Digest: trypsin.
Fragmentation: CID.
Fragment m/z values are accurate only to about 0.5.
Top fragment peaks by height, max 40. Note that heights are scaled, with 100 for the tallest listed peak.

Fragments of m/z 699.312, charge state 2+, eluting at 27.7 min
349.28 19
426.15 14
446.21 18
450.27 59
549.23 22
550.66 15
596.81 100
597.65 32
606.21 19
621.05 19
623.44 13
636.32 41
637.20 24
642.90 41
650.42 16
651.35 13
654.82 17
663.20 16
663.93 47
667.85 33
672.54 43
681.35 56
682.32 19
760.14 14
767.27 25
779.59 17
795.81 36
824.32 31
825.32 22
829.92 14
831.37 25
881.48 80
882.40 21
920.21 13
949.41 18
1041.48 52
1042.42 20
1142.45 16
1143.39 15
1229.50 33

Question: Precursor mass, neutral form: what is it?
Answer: Neutral mass = 2 × (m/z − 1.00728) = 1396.609 Da.

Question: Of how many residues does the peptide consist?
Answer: 14 residues in total.

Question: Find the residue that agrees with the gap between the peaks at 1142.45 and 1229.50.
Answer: Between the peaks lies a gap of 87.05, matching serine (S), for which the residue mass is 87.03.

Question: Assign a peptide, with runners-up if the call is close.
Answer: APSTC(cam)GGMSVTSSR (99%)

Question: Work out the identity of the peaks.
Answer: 349.28 -> y3, 450.27 -> y4, 549.23 -> y5, 636.32 -> y6, 663.93 -> y13^2, 767.27 -> y7, 824.32 -> y8, 831.37 -> b9-H2O, 881.48 -> y9, 882.40 -> y9 isotope, 1041.48 -> y10, 1042.42 -> y10 isotope, 1142.45 -> y11, 1229.50 -> y12